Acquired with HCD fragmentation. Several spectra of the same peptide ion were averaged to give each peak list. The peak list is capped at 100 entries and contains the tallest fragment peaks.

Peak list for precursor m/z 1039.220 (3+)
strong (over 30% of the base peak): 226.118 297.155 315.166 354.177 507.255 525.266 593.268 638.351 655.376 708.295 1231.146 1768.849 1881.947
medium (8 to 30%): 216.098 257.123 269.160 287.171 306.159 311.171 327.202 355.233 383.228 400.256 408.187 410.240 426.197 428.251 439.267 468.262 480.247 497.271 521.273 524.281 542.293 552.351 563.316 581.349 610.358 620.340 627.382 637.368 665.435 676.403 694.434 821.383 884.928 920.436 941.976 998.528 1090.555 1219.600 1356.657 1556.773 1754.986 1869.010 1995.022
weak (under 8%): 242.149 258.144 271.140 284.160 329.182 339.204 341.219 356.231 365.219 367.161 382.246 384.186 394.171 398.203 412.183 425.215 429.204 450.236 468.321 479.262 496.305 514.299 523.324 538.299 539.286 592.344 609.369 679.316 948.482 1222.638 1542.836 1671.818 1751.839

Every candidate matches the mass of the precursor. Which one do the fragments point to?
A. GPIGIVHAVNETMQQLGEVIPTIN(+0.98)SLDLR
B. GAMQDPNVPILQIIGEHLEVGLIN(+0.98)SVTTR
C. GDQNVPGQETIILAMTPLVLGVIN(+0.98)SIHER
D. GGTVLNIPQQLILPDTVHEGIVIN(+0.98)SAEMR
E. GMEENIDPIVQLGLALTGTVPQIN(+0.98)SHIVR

D.

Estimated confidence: 99%
Fragment matches: 216.098: b3; 226.118: int. PQ; 242.149: int. QL; 257.123: int. QQ; 258.144: int. GTV; 287.171: a4; 297.155: b4-H2O; 306.159: y2; 315.166: b4; 327.202: int. VLN; 339.204: int. IPQ; 341.219: int. LNI; 354.177: int. PQQ; 355.233: int. QLI; 356.231: int. QLI isotope; 400.256: a5; 410.240: b5-H2O; 428.251: b5; 468.321: int. QLIL; 514.299: a6; 524.281: b6-H2O; 525.266: b6-NH3; 542.293: b6; 593.268: y5; 627.382: a7; 637.368: b7-H2O; 638.351: b7-NH3; 655.376: b7; 708.295: y6; 821.383: y7; 884.928: y16++; 1090.555: y10; 1219.600: y11; 1222.638: y22-NH3++; 1231.146: y22++; 1356.657: y12; 1542.836: b15-NH3; 1556.773: y14; 1751.839: y16-NH3; 1768.849: y16; 1881.947: y17; 1995.022: y18